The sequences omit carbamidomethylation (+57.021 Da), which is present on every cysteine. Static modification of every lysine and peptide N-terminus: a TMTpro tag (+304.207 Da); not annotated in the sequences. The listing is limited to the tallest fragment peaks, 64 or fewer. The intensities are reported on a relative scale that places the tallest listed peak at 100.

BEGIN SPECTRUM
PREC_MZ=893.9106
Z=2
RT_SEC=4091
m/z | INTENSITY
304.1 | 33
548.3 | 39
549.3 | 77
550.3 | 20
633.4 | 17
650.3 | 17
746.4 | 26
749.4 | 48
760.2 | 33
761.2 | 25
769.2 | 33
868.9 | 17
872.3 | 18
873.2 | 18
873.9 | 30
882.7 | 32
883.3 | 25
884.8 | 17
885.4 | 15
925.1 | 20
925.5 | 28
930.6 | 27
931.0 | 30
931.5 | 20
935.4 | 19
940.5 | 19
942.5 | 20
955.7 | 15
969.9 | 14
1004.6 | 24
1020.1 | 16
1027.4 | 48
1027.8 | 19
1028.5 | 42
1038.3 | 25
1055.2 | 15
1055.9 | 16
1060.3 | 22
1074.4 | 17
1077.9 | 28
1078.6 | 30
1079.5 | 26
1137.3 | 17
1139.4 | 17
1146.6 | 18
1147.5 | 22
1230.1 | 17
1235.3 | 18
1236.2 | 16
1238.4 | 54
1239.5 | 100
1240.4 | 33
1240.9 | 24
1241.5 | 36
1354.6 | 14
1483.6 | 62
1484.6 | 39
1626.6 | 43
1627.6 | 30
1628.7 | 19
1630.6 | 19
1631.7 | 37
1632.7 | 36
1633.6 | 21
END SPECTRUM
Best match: EDTVFMPDEDER - high, 99%
Calculated mass: 1785.8052 Da | Error: +0.8 ppm | Intensity explained: 37% | Cleavages seen: 6 of 11 | Protein's organism: Macaca mulatta | Neutral mass: 1785.807 Da
Assignments:
304.1	y2
548.3	y4
760.2	y6
1038.3	y8
1137.3	y9
1238.4	y10
549.3	b2
650.3	b3
749.4	b4
1027.4	b6
1239.5	b8
1483.6	b10
884.8	precursor-H2O 2+
550.3	b2 iso1
1240.4	b8 iso1
1484.6	b10 iso1

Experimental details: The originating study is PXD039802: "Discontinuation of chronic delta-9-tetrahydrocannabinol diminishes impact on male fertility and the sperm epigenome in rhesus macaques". Origin (species): Macaca mulatta. The sample: run type: fraction series; material: seminal fluid; mixed conditions: pre-THC, moderate THC, heavy THC and post-discontinuation samples plus pooled reference. Digest: trypsin. The instrument in this experiment was Orbitrap Fusion. Fragments were measured at unit resolution, so match them within 0.5 m/z.